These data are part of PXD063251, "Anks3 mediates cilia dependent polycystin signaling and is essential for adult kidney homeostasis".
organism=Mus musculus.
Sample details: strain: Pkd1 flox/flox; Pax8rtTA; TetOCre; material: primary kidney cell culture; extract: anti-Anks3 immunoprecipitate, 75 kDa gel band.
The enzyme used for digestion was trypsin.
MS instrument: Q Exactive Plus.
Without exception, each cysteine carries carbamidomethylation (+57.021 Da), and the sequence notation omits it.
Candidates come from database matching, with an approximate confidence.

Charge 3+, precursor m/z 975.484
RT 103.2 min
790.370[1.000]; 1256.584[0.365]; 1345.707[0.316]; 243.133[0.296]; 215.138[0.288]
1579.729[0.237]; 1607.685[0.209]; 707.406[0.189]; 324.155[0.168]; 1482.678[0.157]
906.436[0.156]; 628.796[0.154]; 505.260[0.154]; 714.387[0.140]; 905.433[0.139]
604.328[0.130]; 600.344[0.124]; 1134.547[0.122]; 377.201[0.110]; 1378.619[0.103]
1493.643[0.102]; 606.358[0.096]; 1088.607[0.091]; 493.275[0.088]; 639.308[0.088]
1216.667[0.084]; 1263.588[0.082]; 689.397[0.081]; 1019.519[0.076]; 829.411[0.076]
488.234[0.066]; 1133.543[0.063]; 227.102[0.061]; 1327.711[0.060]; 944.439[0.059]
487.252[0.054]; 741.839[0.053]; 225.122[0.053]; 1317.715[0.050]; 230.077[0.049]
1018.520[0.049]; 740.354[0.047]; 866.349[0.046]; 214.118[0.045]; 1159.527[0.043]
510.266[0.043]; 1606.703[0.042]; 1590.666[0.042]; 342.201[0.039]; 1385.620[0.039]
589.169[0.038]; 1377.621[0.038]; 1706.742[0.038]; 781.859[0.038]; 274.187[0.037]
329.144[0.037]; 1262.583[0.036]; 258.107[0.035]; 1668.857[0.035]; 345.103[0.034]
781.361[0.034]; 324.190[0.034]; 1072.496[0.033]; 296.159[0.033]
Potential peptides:
1. ELLHITPGGGLQEPPEPSQDDNPTQVR, 0.99
Modified residues: none | Calculated mass: 2923.4312 Da | Intensity explained: 67% | Backbone bonds with an ion: 17 of 26 | Protein: Protein Shroom2 (Shroom2, A2ALU4) | Taxon: Mus musculus | Observed mass: 2923.430 Da | Order not shown by the fragments: E1-L2, L3-H4, P7-L11, P23-Q25, V26-R27
Fragment ions:
ion	m/z
a2	215.14
b2-H2O	225.12
int EP	227.10
int DN	230.08
b2	243.13
int QE	258.11
y2	274.19
int EPP	324.16
int DDN	345.10
b4	493.28
int PGGGLQ	510.27
y5	600.34
b5	606.36
y11++	628.80
b6-H2O	689.40
b6	707.41
y6	714.39
y13++	741.84
y14-H2O++	781.36
y14-NH3++	781.86
y14++	790.37
y7	829.41
y8	944.44
y9	1072.50
b11	1088.61
y10	1159.53
b12	1216.67
y11	1256.58
a13	1317.72
b13	1345.71
y12	1385.62
y13	1482.68
y14	1579.73
b16	1668.86
Likely also present: ELVNDDEDIDWVQTEK/2 at m/z 974.44, with b3 342.20, y3 377.20, y4 505.26, y5 604.33, y7 905.43, y8 1018.52, y9 1133.54, y10 1262.58, y11 1377.62